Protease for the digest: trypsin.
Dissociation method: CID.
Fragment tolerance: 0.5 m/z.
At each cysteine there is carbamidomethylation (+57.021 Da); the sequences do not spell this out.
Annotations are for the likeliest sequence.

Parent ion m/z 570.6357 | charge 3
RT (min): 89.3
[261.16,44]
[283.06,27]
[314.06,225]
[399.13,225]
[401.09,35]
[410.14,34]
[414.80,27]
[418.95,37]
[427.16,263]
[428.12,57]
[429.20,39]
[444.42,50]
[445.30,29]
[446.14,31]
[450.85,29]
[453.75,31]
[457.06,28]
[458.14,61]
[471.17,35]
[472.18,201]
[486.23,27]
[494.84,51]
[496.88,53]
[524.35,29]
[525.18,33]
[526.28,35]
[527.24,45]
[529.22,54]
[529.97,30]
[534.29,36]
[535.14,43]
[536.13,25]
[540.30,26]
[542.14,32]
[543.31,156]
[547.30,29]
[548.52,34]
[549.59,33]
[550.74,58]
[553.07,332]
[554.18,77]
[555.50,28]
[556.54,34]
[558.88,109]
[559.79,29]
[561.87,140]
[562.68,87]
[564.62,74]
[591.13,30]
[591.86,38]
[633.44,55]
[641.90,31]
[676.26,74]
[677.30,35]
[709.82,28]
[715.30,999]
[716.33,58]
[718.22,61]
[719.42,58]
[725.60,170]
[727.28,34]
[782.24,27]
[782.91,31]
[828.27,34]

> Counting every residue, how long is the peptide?
It contains 15 residues.

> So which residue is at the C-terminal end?
Lysine (K).

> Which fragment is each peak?
529.22 -> y5; 676.26 -> y6; 446.14 -> y8++; 553.07 -> y10++; 458.14 -> b4; 718.22 -> b6; 725.60 -> b13++; 314.06 -> y3-NH3; 677.30 -> y6 isotope

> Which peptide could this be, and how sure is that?
LCPSFITSQFTPALK
How sure: 99%
Lower-ranked matches: none

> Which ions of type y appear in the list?
y5, y6, y8 and y10.